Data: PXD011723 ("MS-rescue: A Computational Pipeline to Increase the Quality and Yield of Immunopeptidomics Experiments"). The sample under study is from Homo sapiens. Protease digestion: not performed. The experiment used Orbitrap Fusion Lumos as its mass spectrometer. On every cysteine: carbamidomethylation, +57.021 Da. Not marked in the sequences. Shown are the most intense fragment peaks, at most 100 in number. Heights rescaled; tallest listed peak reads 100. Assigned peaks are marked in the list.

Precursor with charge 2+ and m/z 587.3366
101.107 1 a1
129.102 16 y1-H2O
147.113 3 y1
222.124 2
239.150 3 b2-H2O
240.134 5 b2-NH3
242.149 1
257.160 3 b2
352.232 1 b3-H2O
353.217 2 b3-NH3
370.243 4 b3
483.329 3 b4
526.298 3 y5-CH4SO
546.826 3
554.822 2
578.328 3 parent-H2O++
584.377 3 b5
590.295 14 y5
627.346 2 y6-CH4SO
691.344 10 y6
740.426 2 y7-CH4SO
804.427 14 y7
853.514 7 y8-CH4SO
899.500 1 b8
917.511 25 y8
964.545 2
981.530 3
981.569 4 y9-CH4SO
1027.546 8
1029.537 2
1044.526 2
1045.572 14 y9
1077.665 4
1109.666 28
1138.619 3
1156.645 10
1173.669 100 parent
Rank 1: KQILTPM[Oxidation]AQK
Confidence: almost certain
Molecular formula: C51H92N14O15S; Error: -0.1 ppm; Backbone bonds with an ion: 7 of 9; Organism: Homo sapiens; Stretches of unproven order: P6-A8